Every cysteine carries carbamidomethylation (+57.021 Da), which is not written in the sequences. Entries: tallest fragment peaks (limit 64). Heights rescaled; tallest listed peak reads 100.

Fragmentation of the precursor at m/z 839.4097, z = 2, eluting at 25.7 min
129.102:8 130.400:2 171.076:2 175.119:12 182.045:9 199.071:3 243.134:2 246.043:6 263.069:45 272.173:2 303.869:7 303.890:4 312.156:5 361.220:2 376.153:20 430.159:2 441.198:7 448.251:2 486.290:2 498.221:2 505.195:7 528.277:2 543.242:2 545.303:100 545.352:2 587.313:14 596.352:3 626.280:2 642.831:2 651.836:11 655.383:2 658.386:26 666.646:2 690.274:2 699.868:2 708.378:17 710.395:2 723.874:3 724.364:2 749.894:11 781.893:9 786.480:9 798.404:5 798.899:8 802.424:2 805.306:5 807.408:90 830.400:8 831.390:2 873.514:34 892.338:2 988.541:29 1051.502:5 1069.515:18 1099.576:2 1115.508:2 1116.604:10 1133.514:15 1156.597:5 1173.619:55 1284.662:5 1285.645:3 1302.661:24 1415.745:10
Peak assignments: y1 = 175.119, y3 = 361.220, y4 = 448.251, y5 = 545.303, y6 = 658.386, y7 = 786.480, y8 = 873.514, y9 = 988.541, y10 = 1116.604, y11 = 1173.619, y11^2 = 587.313, y12 = 1302.661, y12^2 = 651.836, y13 = 1415.745, y13^2 = 708.378, y14^2 = 781.893, b2 = 263.069, b3 = 376.153, b4 = 505.195, b6 = 690.274, b7 = 805.306, b8 = 892.338, b10 = 1133.514, y5-17 = 528.277, y10-17 = 1099.576, y11-17 = 1156.597, y12-18 = 1284.662, y12-17 = 1285.645, y12-18^2 = 642.831, y13-17^2 = 699.868, y14-64^2 = 749.894, b2-64 = 199.071, b3-64 = 312.156, b4-64 = 441.198, b5-64 = 498.221, b6-64 = 626.280, b10-64 = 1069.515, b10-18 = 1115.508, prec-64^2 = 807.408, prec-18^2 = 830.400, LE internal = 243.134, EGQD internal = 430.159
Proposed peptide: DM(+15.99)LEGQDSKLPSSVR 99%
Modified residues: oxidation on M2; Molecular formula: C68H116N20O27S; Calculated monoisotopic mass: 1676.8039 Da; Error: +0.5 ppm; Backbone bonds with an ion: 13 of 14; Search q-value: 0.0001; Source protein: WD repeat-containing protein 37 (WDR37, Q9Y2I8); Position in protein: 41-55; Observed mass: 1676.805 Da; Stretches of unproven order: S13-V14

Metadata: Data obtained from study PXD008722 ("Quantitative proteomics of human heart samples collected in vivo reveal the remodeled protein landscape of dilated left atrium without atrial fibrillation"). Sampled organism(s): Homo sapiens. Sample conditions: material: right atrium biopsy; clinical group: mitral valve regurgitation; fraction: 12. The proteins were cleaved with trypsin. Note that the data were acquired on Q Exactive with HCD fragmentation.